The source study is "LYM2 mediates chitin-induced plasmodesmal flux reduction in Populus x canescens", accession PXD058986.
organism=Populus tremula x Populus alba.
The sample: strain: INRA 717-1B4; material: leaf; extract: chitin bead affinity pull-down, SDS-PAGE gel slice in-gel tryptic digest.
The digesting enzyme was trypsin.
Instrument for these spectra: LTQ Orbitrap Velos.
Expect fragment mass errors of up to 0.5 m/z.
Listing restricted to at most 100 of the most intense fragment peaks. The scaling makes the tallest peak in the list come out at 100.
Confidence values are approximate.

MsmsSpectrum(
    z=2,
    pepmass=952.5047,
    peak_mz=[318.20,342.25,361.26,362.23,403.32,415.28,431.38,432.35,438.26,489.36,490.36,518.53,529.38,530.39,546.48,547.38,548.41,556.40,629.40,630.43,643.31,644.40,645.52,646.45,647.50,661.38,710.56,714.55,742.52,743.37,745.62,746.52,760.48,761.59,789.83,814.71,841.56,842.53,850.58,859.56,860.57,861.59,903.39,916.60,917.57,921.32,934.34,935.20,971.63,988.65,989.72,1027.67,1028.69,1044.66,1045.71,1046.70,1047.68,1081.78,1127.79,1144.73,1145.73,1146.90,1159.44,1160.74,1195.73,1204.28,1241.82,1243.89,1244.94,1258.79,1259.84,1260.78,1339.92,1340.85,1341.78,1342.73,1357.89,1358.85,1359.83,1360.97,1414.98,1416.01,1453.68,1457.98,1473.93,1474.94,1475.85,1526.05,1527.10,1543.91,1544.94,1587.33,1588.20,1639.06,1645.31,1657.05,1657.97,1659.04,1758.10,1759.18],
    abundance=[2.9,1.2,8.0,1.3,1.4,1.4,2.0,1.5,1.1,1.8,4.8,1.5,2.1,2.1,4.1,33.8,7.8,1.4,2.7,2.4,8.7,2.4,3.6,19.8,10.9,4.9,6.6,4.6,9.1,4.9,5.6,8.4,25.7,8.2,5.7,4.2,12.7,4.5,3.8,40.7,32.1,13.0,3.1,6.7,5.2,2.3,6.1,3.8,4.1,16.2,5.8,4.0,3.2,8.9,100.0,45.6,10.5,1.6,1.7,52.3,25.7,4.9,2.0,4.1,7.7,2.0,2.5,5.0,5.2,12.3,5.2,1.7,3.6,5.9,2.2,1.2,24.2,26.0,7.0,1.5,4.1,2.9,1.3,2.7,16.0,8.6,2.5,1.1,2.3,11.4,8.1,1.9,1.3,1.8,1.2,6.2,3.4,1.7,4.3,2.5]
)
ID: GFLIDDVVGQDVVGELTK
Confidence in the match: 99%
Could also be: n/a
Calculated mass: 1902.9939 Da
Mass error: +0.5 ppm
Bonds covered: 16 of 17
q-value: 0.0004
Residues whose order the peaks leave open: G1-F2
Assigned peaks:
m/z 361.26: y3
m/z 490.36: y4
m/z 547.38: y5
m/z 646.45: y6
m/z 745.62: y7
m/z 988.65: y9
m/z 1045.71: y10
m/z 1144.73: y11
m/z 1243.89: y12
m/z 1358.85: y13
m/z 1473.93: y14
m/z 850.58: y16^2
m/z 318.20: b3
m/z 431.38: b4
m/z 546.48: b5
m/z 661.38: b6
m/z 760.48: b7
m/z 859.56: b8
m/z 916.60: b9
m/z 1044.66: b10
m/z 1258.79: b12
m/z 1357.89: b13
m/z 1543.91: b15
m/z 1657.05: b16
m/z 1758.10: b17
m/z 530.39: y5-NH3
m/z 629.40: y6-NH3
m/z 971.63: y9-NH3
m/z 643.31: b6-H2O
m/z 742.52: b7-H2O
m/z 841.56: b8-H2O
m/z 1241.82: b12-NH3
m/z 1339.92: b13-H2O
m/z 362.23: y3 iso1
m/z 548.41: y5 iso1
m/z 647.50: y6 iso1
m/z 743.37: b7-H2O iso1
m/z 761.59: b7 iso1
m/z 989.72: y9 iso1
m/z 1046.70: y10 iso1
m/z 1145.73: y11 iso1
m/z 1259.84: b12 iso1
m/z 1359.83: y13 iso1
m/z 1474.94: y14 iso1
m/z 1544.94: b15 iso1
m/z 1657.97: b16 iso1
m/z 1759.18: b17 iso1